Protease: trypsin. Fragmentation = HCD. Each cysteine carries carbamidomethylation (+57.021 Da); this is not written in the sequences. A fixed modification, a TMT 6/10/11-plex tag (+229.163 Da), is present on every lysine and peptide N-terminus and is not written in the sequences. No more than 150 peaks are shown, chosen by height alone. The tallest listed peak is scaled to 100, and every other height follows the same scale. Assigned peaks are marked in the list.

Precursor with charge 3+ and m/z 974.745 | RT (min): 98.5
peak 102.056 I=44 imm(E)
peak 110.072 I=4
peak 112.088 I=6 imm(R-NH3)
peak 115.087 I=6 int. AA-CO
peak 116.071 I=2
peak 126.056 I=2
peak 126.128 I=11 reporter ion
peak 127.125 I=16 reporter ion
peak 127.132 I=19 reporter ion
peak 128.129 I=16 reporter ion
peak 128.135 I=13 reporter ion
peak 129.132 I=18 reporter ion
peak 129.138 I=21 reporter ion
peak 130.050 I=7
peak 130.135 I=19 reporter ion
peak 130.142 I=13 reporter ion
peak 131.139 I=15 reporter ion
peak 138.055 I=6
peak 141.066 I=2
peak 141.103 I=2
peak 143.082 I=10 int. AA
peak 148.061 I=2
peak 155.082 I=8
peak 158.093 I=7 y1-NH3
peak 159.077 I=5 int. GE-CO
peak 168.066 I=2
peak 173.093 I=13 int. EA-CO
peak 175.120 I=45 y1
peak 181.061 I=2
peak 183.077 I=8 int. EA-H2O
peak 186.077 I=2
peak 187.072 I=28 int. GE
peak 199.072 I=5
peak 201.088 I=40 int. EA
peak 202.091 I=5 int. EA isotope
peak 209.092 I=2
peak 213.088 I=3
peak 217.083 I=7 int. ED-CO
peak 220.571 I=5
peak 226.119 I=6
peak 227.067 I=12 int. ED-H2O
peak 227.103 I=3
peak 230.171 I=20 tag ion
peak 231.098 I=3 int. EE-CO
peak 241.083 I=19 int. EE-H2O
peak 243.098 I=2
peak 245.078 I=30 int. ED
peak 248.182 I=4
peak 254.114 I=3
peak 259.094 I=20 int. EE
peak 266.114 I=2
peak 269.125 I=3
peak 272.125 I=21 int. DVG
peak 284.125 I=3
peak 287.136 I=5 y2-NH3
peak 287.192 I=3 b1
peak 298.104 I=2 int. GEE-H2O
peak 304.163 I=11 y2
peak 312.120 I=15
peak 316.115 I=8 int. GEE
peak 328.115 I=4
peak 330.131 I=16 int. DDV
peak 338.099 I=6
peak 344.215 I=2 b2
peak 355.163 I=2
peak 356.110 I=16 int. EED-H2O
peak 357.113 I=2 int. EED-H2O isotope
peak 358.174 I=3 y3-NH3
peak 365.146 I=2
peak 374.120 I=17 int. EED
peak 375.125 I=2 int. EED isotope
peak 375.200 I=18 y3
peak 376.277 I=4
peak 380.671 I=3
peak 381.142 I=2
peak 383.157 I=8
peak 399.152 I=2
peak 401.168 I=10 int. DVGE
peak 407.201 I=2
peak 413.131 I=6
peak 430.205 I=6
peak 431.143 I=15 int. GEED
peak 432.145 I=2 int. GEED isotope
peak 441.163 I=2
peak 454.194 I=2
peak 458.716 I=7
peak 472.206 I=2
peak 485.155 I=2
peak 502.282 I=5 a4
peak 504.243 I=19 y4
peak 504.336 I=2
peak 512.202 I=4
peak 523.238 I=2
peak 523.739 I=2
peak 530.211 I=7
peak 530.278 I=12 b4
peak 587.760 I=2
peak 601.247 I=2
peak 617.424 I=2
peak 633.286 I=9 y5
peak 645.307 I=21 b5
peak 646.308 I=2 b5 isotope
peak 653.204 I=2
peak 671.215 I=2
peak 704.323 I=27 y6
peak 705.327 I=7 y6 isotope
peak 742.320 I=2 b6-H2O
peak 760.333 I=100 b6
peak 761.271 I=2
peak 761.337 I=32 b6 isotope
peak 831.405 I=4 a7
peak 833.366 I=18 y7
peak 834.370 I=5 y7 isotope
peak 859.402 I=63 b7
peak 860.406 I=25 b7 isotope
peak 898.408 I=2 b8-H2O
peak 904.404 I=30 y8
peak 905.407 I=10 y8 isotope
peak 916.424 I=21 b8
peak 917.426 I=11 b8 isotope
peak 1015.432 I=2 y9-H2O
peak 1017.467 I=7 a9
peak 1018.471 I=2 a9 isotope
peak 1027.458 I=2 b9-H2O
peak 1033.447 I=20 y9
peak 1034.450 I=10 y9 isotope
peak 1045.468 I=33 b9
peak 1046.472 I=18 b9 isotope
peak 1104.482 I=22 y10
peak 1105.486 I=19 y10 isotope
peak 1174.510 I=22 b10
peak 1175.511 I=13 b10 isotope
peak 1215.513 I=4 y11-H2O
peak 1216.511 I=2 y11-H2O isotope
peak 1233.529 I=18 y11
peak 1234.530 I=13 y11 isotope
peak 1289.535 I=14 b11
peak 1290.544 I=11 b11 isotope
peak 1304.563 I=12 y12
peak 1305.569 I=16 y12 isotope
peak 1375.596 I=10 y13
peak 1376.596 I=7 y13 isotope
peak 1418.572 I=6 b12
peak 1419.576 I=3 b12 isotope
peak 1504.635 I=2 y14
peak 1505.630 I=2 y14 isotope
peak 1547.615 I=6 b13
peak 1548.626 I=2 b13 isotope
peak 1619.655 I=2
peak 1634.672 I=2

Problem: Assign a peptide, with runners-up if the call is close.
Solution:
* GGGEDDVGEEDEEAAEAEAEAEEAER | 0.99

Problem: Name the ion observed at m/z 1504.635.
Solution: m/z 1504.635 = y14; the last 14 residues (EAAEAEAEAEEAER), charge 1+.

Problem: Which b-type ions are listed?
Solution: b1, b2, b4, b5, b6, b7, b8, b9, b10, b11, b12 and b13.

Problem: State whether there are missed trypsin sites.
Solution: No.